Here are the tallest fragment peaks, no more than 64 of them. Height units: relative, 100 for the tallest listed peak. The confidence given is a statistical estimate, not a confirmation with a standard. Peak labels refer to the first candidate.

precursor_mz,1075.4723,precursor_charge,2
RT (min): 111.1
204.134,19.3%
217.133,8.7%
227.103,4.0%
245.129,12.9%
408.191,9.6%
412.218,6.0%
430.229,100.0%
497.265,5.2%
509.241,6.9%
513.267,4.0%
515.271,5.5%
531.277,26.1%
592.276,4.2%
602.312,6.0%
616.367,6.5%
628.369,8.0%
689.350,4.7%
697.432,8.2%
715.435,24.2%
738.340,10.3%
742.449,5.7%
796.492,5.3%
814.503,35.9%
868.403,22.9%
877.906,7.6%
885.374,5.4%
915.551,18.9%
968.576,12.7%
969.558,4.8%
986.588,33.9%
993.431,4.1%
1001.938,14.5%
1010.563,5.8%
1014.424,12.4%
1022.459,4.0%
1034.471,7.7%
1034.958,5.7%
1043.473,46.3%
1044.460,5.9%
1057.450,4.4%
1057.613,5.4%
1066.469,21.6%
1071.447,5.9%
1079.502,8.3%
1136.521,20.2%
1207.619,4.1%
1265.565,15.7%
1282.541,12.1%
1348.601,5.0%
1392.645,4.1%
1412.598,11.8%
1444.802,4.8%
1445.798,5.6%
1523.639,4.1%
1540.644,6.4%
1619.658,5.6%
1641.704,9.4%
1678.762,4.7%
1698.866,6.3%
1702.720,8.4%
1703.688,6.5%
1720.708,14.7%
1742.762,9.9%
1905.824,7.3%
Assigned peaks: nothing assigned
Putative peptide: no reliable match
Observed mass: 2148.930 Da

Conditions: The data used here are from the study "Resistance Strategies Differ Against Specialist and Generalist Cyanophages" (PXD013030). Experimental condition: organism: Synechococcus; treatment: cyanophage infection. The peptides result from digestion with trypsin. The peptide ions were fragmented by HCD; the mass spectrometer was Q Exactive.